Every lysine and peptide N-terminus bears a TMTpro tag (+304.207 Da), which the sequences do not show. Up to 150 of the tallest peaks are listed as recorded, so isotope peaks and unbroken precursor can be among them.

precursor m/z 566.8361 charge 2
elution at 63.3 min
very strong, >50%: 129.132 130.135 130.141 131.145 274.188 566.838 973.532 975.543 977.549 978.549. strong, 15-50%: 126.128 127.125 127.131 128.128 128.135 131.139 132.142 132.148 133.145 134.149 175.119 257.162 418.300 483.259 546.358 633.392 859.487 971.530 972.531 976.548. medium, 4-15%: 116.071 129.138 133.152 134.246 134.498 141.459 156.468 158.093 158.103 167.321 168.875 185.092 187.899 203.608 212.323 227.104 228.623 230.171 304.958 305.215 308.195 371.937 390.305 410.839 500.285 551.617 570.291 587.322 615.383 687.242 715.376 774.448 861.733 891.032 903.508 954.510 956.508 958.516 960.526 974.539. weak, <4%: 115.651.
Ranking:
- LQSPEVR, 95%
Formula: C43[13C]7H86N12[15N]2O15
Matched intensity: 64%
Cleavages seen: 5 of 6
Measured neutral mass: 1131.658 Da
Peak identities:
126.128: tag reporter
127.125: tag reporter
127.131: tag reporter
128.128: tag reporter
128.135: tag reporter
129.132: tag reporter
129.138: tag reporter
130.135: tag reporter
130.141: tag reporter
131.139: tag reporter
131.145: tag reporter
132.142: tag reporter
132.148: tag reporter
133.145: tag reporter
133.152: tag reporter
134.149: tag reporter
158.093: y1-NH3
175.119: y1
257.162: y2-NH3
274.188: y2
305.215: whole tag
390.305: a1
418.300: b1
483.259: y4-NH3
500.285: y4
546.358: b2
566.838: parent 2+
570.291: y5-NH3
587.322: y5
615.383: b3-H2O
633.392: b3
715.376: y6
859.487: b5

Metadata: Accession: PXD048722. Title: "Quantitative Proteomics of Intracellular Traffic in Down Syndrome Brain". Sample species: Mus musculus. Sample conditions: strain: Ts65Dn x B6C3F1 offspring; material: cerebral cortex synaptic fraction; extract: Triton-insoluble synaptic fraction. Digestion: trypsin. Analysis was carried out on Orbitrap Fusion.